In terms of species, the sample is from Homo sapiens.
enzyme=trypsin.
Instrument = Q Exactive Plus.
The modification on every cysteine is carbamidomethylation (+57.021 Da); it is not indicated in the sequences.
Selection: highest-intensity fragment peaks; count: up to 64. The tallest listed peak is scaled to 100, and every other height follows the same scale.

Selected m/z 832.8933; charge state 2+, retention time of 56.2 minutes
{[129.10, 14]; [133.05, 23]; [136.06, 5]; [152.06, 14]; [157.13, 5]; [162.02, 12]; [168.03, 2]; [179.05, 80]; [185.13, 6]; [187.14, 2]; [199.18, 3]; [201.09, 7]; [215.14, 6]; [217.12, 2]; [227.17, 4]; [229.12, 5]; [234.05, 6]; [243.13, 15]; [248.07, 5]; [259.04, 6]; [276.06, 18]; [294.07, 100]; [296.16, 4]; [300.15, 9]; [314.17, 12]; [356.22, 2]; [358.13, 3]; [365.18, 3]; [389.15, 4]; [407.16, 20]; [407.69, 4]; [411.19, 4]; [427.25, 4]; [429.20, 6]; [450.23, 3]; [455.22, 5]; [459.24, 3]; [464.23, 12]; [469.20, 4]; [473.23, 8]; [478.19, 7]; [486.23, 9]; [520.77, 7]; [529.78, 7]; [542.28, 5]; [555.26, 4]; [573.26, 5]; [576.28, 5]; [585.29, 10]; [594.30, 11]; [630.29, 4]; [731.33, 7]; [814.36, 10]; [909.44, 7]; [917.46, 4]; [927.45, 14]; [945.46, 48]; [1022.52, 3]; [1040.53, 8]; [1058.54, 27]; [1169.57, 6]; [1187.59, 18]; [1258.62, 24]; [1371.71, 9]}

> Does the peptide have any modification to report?
No, nothing to report.

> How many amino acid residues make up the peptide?
A total of 16 residues.

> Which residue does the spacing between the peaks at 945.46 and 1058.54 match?
Spacing 113.08 -> leucine or isoleucine (L/I), residue mass 113.08.

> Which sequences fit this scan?
  KDGNASGTTLLEALDC | almost certain

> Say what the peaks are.
157.13 = int AL-28; 179.05 = y1; 185.13 = int AL; 187.14 = int TL-28; 199.18 = int LL-28; 201.09 = int EA; 215.14 = int TL; 227.17 = int LL; 229.12 = int LD; 243.13 = int LE; 276.06 = y2-18; 294.07 = y2; 296.16 = int LEA-18; 300.15 = int ALD; 314.17 = int LEA; 356.22 = int LLE; 358.13 = int DGNA; 389.15 = y3-18; 407.16 = y3; 407.69 = b9-18^2; 427.25 = int LLEA; 429.20 = int EALD; 464.23 = b10-18^2; 469.20 = b5-17; 473.23 = b10^2; 478.19 = y4; 486.23 = b5; 520.77 = b11-18^2; 529.78 = b11^2; 555.26 = b6-18; 573.26 = b6; 585.29 = b12-18^2; 594.30 = b12^2; 630.29 = b7; 731.33 = b8; 814.36 = b9-18; 917.46 = a10; 927.45 = b10-18; 945.46 = b10; 1040.53 = b11-18; 1058.54 = b11; 1169.57 = b12-18; 1187.59 = b12; 1258.62 = b13; 1371.71 = b14